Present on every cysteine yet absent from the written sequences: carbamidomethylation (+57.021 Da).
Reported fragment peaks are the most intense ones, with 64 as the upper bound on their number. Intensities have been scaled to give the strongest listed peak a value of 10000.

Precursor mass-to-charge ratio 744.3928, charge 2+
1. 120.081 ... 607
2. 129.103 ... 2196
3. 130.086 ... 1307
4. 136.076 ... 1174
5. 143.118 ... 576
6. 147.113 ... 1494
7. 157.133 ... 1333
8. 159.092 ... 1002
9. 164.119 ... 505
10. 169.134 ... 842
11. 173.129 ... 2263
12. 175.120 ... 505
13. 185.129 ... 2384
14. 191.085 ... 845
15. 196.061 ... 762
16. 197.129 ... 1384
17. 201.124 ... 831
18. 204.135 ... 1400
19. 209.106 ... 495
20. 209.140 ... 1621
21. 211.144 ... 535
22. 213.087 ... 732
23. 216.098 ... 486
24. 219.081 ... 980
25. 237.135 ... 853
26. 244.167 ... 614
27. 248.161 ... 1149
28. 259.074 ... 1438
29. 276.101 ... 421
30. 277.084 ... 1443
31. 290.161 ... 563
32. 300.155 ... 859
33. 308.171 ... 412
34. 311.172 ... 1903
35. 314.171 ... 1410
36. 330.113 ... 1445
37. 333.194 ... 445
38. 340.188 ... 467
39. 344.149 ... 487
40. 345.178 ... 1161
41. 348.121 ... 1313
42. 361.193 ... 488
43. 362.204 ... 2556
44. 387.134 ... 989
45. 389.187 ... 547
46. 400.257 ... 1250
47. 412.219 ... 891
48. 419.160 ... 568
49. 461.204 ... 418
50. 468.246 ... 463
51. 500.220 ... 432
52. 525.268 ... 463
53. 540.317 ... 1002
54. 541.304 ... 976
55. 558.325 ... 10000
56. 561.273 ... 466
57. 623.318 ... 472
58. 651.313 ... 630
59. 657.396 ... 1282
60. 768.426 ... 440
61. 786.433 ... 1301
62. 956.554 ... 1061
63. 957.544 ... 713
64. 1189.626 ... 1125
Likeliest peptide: IAEM[Oxidation]AGIEVPVNTK (almost certain)
Formula: C64H110N16O22S; Theoretical neutral mass: 1486.7701 Da; Error: +0.6 ppm; Bond coverage: 10 of 13; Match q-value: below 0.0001; Stretches of unproven order: I1-A2, G6-I7, P10-V11
Matched peaks: y1 at 147.113 | y2 at 248.161 | y3 at 362.204 | y5 at 558.325 | y6 at 657.396 | y7 at 786.433 | y9 at 956.554 | b2 at 185.129 | b3 at 314.171 | b4 at 461.204 | y1-H2O at 129.103 | y1-NH3 at 130.086 | y3-NH3 at 345.178 | y5-H2O at 540.317 | y5-NH3 at 541.304 | y7-H2O at 768.426 | b5-CH4SO at 468.246 | b6-CH4SO at 525.268 | a2 at 157.133 | internal VP-CO at 169.134 | internal M[Oxidation]A-CO at 191.085 | internal VP at 197.129 | internal NT at 216.098 | internal M[Oxidation]A at 219.081 | internal EM[Oxidation]-H2O at 259.074 | internal M[Oxidation]AG at 276.101 | internal EM[Oxidation] at 277.084 | internal GIE at 300.155 | internal PVN at 311.172 | internal AEM[Oxidation]-H2O at 330.113 | internal AEM[Oxidation] at 348.121 | internal M[Oxidation]AGI at 389.187 | internal PVNT at 412.219 | internal AEM[Oxidation]A at 419.160

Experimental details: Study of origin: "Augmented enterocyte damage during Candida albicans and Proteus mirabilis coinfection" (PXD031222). Species listed for the study: Candida albicans and Proteus mirabilis HI4320. The sample: strain: HI4320; medium: KBM cell culture medium; treatment: none (unconditioned medium); time: 5 h. Protease for the digest: trypsin. Instrument: Q Exactive HF.